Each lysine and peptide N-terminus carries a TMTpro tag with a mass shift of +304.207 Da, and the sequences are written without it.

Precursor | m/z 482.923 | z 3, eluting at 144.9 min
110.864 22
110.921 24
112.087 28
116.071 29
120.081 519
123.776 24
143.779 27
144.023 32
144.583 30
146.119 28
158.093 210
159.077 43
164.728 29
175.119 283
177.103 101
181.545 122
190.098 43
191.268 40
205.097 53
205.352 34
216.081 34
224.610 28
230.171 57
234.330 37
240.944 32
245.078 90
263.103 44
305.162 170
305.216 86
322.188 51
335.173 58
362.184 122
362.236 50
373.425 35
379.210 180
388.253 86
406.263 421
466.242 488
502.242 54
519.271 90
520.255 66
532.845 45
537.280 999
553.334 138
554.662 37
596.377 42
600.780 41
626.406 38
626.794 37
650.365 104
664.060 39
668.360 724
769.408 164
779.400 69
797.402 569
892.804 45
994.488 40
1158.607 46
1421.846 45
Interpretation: TFDEIASGFR
Certainty: 0.99
Also possible: n/a
Modifications: only the fixed ones | Intensity explained: 80% | Bond coverage: 9 of 9 | Measured neutral mass: 1445.747 Da
Ions assigned:
110.864 22 n/a
110.921 24 n/a
112.087 28 imm(R-NH3)
116.071 29 n/a
120.081 519 imm(F)
123.776 24 n/a
143.779 27 n/a
144.023 32 n/a
144.583 30 n/a
146.119 28 n/a
158.093 210 y1-NH3
159.077 43 internal AS
164.728 29 n/a
175.119 283 y1
177.103 101 internal GF-CO
181.545 122 n/a
190.098 43 n/a
191.268 40 n/a
205.097 53 internal GF
205.352 34 n/a
216.081 34 n/a
224.610 28 n/a
230.171 57 n/a
234.330 37 n/a
240.944 32 n/a
245.078 90 internal DE
263.103 44 internal FD
305.162 170 y2-NH3
305.216 86 cleaved tag
322.188 51 y2
335.173 58 n/a
362.184 122 y3-NH3
362.236 50 n/a
373.425 35 n/a
379.210 180 y3
388.253 86 n/a
406.263 421 b1
466.242 488 y4
502.242 54 n/a
519.271 90 y5-H2O
520.255 66 y5-NH3
532.845 45 n/a
537.280 999 y5
553.334 138 b2
554.662 37 n/a
596.377 42 n/a
600.780 41 n/a
626.406 38 n/a
626.794 37 n/a
650.365 104 y6
664.060 39 n/a
668.360 724 b3
769.408 164 a4
779.400 69 y7
797.402 569 b4
892.804 45 n/a
994.488 40 n/a
1158.607 46 n/a
1421.846 45 n/a

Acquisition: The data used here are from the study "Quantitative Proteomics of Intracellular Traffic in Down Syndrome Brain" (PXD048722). The sample was taken from Mus musculus. The sample: strain: Ts65Dn x B6C3F1 offspring; material: cerebral cortex synaptic fraction; extract: Triton-insoluble synaptic fraction. Enzyme: trypsin. Analysis was carried out on Orbitrap Fusion.